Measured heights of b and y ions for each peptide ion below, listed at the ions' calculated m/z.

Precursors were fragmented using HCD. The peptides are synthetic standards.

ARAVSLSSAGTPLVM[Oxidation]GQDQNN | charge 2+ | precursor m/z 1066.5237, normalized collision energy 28
133.061;0.05[y(1)]  228.146;0.04[b(2)]  247.104;0.16[y(2)]  299.183;0.05[b(3)]  375.162;0.08[y(3)]  398.251;0.18[b(4)]  485.283;0.07[b(5)]  490.189;0.09[y(4)]
549.799;0.01[b(12)++]  598.367;0.17[b(6)]  606.341;0.02[b(13)++]  618.248;0.02[y(5)]  655.875;0.01[b(14)++]  675.269;0.14[y(6)]  685.399;0.13[b(7)]  729.393;0.02[b(15)++]
772.431;0.15[b(8)]  822.305;0.18[y(7)]  843.468;0.26[b(9)]  879.446;0.03[b(18)++]  900.490;0.14[b(10)]  921.373;0.07[y(8)]  943.475;0.02[b(19)++]  1001.537;1.00[b(11)]
1131.510;0.30[y(10)]  1211.674;0.30[b(13)]  1232.558;0.02[y(11)]  1289.579;0.02[y(12)]  1310.743;0.47[b(14)]  1360.616;0.01[y(13)]  1447.648;0.01[y(14)]  1457.778;0.18[b(15)]
1514.800;0.02[b(16)]  1642.858;0.07[b(17)]  1757.885;0.04[b(18)]

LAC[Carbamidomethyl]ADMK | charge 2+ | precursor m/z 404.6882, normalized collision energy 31
147.113;0.30[y(1)]  185.128;0.29[b(2)]  278.153;1.00[y(2)]  312.628;0.04[y(5)++]  345.159;0.05[b(3)]  348.146;0.01[y(6)++]  393.180;0.30[y(3)]  416.196;0.01[b(4)]
464.217;0.29[y(4)]  531.223;0.01[b(5)]  624.248;0.82[y(5)]  695.285;0.90[y(6)]

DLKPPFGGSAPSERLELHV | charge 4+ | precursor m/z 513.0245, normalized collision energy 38
118.086;0.06[y(1)]  229.118;0.13[b(2)]  255.145;0.77[y(2)]  276.163;0.04[b(5)++]  357.213;0.22[b(3)]  360.533;0.19[y(9)+++]  368.229;0.16[y(3)]  378.208;0.03[b(7)++]
383.732;0.02[y(6)++]  413.223;0.03[y(11)+++]  448.253;0.02[y(7)++]  454.266;1.00[b(4)]  491.769;0.12[y(8)++]  497.272;0.03[y(4)]  532.611;0.08[y(15)+++]  540.296;0.77[y(9)++]
551.319;0.30[b(5)]  561.290;0.02[b(16)+++]  564.962;0.33[y(16)+++]  575.814;0.17[y(10)++]  619.330;0.09[y(11)++]  647.841;0.08[y(12)++]  676.352;0.32[y(13)++]  698.387;0.06[b(6)]
720.367;0.14[b(14)++]  749.886;0.11[y(14)++]  755.409;0.06[b(7)]  766.457;0.05[y(6)]  798.412;0.14[y(15)++]  812.430;0.06[b(8)]  846.939;0.05[y(16)++]  895.500;0.03[y(7)]
899.462;0.03[b(9)]  966.502;0.04[b(18)++]  982.532;0.09[y(8)]  1079.584;0.42[y(9)]  1150.621;0.03[y(10)]  1351.696;0.04[y(13)]

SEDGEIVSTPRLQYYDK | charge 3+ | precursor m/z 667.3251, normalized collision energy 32
147.113;0.20[y(1)]  217.082;0.73[b(2)]  262.140;0.23[y(2)]  332.109;0.18[b(3)]  389.130;0.05[b(4)]  425.203;0.12[y(3)]  518.173;0.08[b(5)]  541.785;0.09[y(8)++]
588.266;0.08[y(4)]  592.309;0.09[y(9)++]  635.825;0.46[y(10)++]  685.359;0.77[y(11)++]  716.325;0.02[y(5)]  741.901;0.68[y(12)++]  806.422;0.14[y(13)++]  817.357;0.03[b(8)]
829.409;0.02[y(6)]  834.933;0.49[y(14)++]  892.447;1.00[y(15)++]  956.968;0.02[y(16)++]  1082.563;0.18[y(8)]  1183.611;0.07[y(9)]  1270.643;0.28[y(10)]  1369.711;0.14[y(11)]
1482.795;0.02[y(12)]

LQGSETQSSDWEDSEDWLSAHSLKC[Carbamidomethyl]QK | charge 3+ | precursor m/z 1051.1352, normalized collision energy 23
242.150;0.46[b(2)]  299.171;0.10[b(3)]  435.202;0.09[y(3)]  515.246;0.06[b(5)]  679.356;0.12[y(11)++]  736.869;0.05[y(12)++]  744.352;0.10[b(7)]  763.413;0.08[y(6)]
844.907;0.08[y(14)++]  900.472;0.07[y(7)]  902.420;0.15[y(15)++]  1058.541;0.07[y(9)]  1059.981;0.21[y(17)++]  1117.495;0.10[y(18)++]  1161.011;0.29[y(19)++]  1204.527;0.56[y(20)++]
1268.556;0.21[y(21)++]  1319.080;0.42[y(22)++]  1383.601;0.17[y(23)++]  1427.117;0.13[y(24)++]  1455.628;1.00[y(25)++]

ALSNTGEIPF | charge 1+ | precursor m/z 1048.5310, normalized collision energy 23
185.128;0.01[b(2)]  263.139;0.06[y(2)]  272.160;0.01[b(3)]  376.223;0.04[y(3)]  386.203;0.01[b(4)]  487.251;0.06[b(5)]  505.266;0.01[y(4)]  544.273;0.02[b(6)]
562.287;0.01[y(5)]  663.335;0.03[y(6)]  673.315;0.42[b(7)]  777.378;0.01[y(7)]  786.399;1.00[b(8)]  864.410;0.01[y(8)]  883.452;0.02[b(9)]

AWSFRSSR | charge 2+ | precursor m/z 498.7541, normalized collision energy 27
175.119;0.59[y(1)]  258.124;1.00[b(2)]  262.151;0.05[y(2)]  326.680;0.07[y(5)++]  345.156;0.08[b(3)]  349.183;0.29[y(3)]  370.196;0.19[y(6)++]  463.236;0.22[y(7)++]
648.325;0.14[b(5)]  739.385;0.26[y(6)]  822.389;0.37[b(7)]

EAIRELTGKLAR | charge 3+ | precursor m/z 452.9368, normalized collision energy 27
175.119;0.22[y(1)]  180.124;0.02[y(3)++]  201.087;0.10[b(2)]  244.171;0.11[y(4)++]  246.156;0.23[y(2)]  272.682;0.28[y(5)++]  300.161;0.02[b(5)++]  323.206;0.36[y(6)++]
356.703;0.02[b(6)++]  359.240;0.95[y(3)]  379.748;0.23[y(7)++]  407.227;0.03[b(7)++]  470.272;0.04[b(4)]  487.335;0.21[y(4)]  499.785;0.02[b(9)++]  522.320;0.22[y(9)++]
544.357;1.00[y(5)]  556.327;0.03[b(10)++]  578.862;0.76[y(10)++]  591.846;0.02[b(11)++]  599.315;0.33[b(5)]  614.380;0.49[y(11)++]  645.404;0.58[y(6)]  712.399;0.28[b(6)]
758.488;0.02[y(7)]  813.446;0.16[b(7)]  870.468;0.18[b(8)]  887.531;0.04[y(8)]  998.563;0.02[b(9)]